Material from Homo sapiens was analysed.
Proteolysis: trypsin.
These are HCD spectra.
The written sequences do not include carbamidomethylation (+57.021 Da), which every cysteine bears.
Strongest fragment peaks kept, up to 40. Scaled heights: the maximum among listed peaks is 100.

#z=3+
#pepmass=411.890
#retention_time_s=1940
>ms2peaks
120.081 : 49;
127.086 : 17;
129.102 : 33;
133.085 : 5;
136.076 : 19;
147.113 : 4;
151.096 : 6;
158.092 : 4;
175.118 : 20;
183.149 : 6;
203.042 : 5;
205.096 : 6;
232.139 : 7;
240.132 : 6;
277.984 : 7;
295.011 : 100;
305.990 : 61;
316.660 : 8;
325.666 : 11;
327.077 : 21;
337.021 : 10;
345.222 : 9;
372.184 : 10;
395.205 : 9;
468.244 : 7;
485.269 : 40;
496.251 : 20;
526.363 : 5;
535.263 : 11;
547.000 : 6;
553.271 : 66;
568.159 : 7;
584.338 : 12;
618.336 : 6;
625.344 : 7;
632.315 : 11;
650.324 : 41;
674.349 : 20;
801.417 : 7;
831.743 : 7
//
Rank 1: KQDLVPGTGYR
Estimated confidence: 0.99
PTMs: none | Formula: C54H88N16O17 | Backbone bonds with an ion: 7 of 10 | Residues whose order the peaks leave open: K1-D3, G9-Y10
Assigned peaks: {"120.081": "b2-H2O++", "136.076": "immonium Y", "158.092": "y1-NH3", "175.118": "y1", "240.132": "b2-NH3", "316.660": "y6-H2O++", "325.666": "y6++", "372.184": "b3", "395.205": "y3", "468.244": "b4-NH3", "485.269": "b4", "496.251": "y4", "535.263": "y5-H2O", "553.271": "y5", "584.338": "b5", "632.315": "y6-H2O", "650.324": "y6"}